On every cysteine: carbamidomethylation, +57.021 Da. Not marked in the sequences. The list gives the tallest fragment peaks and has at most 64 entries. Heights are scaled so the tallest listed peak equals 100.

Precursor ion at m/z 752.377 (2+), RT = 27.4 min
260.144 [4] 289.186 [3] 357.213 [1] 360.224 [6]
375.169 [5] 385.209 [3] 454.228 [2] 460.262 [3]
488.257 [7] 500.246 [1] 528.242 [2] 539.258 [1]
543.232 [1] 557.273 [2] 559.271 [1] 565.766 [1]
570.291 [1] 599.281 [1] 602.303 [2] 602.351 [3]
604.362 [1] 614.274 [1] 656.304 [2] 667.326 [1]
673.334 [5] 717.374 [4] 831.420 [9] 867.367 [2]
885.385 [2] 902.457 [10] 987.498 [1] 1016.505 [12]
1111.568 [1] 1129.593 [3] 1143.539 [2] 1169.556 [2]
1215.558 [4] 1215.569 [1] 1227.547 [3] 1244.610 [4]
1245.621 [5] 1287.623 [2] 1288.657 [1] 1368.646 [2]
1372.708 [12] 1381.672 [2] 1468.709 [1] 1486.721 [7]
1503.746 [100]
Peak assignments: 260.144 b2 | 289.186 y3 | 357.213 int KDL | 360.224 y4 | 375.169 b3 | 385.209 int LEAA | 460.262 a4 | 488.257 b4 | 500.246 y10-NH3^2 | 599.281 b11-H2O^2 | 602.303 b5 | 602.351 y6 | 656.304 b6-NH3 | 673.334 b6 | 717.374 y7 | 831.420 y8 | 885.385 b8-NH3 | 902.457 y9 | 1016.505 y10 | 1111.568 y11-H2O | 1129.593 y11 | 1215.569 b11 | 1244.610 y12 | 1245.621 y12+i | 1372.708 y13 | 1503.746 precursor
Proposed peptide: MKDLNANDLEAAAK (prob. 0.50); MKDLNANDIEAAAK (prob. 0.50)
Observed mass: 1502.739 Da

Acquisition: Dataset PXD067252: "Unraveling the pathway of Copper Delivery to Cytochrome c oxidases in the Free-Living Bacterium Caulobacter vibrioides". Species sampled: Caulobacter vibrioides NA1000. Conditions of this sample: strain: NA1000; material: whole cells. The peptides result from digestion with trypsin. Which instrument? timsTOF Pro.